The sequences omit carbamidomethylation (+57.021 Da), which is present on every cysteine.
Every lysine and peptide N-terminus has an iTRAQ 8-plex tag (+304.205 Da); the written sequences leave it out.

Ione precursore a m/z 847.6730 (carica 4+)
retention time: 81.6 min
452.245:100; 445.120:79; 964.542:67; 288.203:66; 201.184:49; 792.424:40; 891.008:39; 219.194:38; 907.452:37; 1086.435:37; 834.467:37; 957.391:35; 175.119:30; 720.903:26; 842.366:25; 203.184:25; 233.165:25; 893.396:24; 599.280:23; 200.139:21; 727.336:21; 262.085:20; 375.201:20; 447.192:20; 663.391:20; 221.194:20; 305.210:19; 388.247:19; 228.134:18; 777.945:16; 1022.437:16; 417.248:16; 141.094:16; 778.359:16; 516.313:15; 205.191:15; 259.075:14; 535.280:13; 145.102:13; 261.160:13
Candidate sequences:
1) MM[Dioxidation]QDDEM[Oxidation]NIFINLTKDEFVELR 45%
2) M[Dioxidation]MQDDEM[Oxidation]NIFINLTKDEFVELR 45%
The site of the modification is ambiguous.
Observed mass: 3386.663 Da
Fragment annotation (best match):
175.12	y1
288.20	y2
417.25	y3
516.31	y4
792.42	y6
907.45	y7
720.90	y9(2+)
834.47	y11(2+)
891.01	y12(2+)
964.54	y13(2+)
599.28	b2
727.34	b3
842.37	b4
957.39	b5
1086.44	b6
200.14	internal NI-CO
228.13	internal NI
233.17	internal IF-CO
261.16	internal IF
262.09	internal M[Oxidation]N
375.20	internal NIF
305.21	whole tag

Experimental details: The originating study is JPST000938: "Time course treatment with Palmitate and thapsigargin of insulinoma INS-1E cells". Sample origin: Rattus rattus. The proteins were cleaved with trypsin. Which instrument and fragmentation? LTQ Orbitrap Velos and HCD.